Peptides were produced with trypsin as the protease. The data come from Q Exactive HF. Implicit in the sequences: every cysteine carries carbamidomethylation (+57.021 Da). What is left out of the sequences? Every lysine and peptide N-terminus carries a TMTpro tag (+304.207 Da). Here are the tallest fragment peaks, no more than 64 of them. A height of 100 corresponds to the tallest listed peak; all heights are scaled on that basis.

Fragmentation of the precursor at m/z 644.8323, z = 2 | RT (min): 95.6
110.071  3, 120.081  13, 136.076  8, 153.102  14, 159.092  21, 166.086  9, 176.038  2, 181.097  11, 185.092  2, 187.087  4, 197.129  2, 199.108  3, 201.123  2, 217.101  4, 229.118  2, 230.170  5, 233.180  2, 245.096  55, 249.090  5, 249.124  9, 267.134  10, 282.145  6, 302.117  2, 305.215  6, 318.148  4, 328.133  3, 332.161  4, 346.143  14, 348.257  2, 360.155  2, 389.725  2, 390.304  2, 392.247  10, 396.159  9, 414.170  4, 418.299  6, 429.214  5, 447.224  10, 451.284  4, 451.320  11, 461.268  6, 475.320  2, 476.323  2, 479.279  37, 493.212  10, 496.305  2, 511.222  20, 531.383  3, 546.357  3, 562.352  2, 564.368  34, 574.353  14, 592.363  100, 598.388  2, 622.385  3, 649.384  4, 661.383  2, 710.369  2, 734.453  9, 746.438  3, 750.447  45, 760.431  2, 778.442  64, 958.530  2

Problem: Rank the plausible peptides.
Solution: SSLWPM(ox)TF (confidence 99%)

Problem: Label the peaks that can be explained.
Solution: 592.363 -> b3, 778.442 -> b4, 245.096 -> int PM(ox), 750.447 -> a4, 479.279 -> b2, 564.368 -> a3, 159.092 -> Imm-W, 511.222 -> y4, 346.143 -> int PM(ox)T, 574.353 -> b3-H2O, 120.081 -> Imm-F, 267.134 -> y2, 493.212 -> y4-H2O, 447.224 -> y4-CH4SO, 392.247 -> b1, 396.159 -> y3-H2O, 166.086 -> y1, 249.124 -> y2-H2O, 461.268 -> b2-H2O, 305.215 -> tag ion, 249.090 -> int M(ox)T, 414.170 -> y3, 217.101 -> int PM(ox)-CO, 451.284 -> a2, 328.133 -> int PM(ox)T-H2O, 958.530 -> b6-CH4SO, 760.431 -> b4-H2O, 201.123 -> int SL

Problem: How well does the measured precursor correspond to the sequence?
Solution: Referenced to the computed m/z of 644.8320, the error is +0.5 ppm.

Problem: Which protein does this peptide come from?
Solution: NADH dehydrogenase [ubiquinone] iron-sulfur protein 7, mitochondrial (Ndufs7, F7ELE5), residues 135 to 142.

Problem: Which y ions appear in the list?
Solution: y1, y2, y3 and y4.